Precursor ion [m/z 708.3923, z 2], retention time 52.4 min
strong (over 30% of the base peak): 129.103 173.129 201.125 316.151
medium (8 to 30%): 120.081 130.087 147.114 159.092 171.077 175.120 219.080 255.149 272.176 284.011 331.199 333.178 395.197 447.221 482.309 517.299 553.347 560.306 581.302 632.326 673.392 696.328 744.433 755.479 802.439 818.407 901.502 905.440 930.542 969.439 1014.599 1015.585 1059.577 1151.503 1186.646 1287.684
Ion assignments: 147.114 -> y1+ | 333.178 -> y3+ | 447.221 -> y4+ | 560.306 -> y5+ | 673.392 -> y6+ | 802.439 -> y7+ | 901.502 -> y8+ | 1186.646 -> y11+ | 1287.684 -> y12+ | 129.103 -> y1-H2O+ | 130.087 -> y1-NH3+ | 316.151 -> y3-NH3+
Rank 1: KTGDLVEILNGEK
Probability: 0.99
Elemental formula: C61H106N16O22
Monoisotopic mass: 1414.7668 Da
Error: +2.3 ppm
Matched intensity: 38%
Protein match: Kelch-like protein 6 (KLHL6, Q8WZ60)
Residues whose order the peaks leave open: G3-L5, G11-E12

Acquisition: The sample was taken from Homo sapiens. Fragmentation by HCD.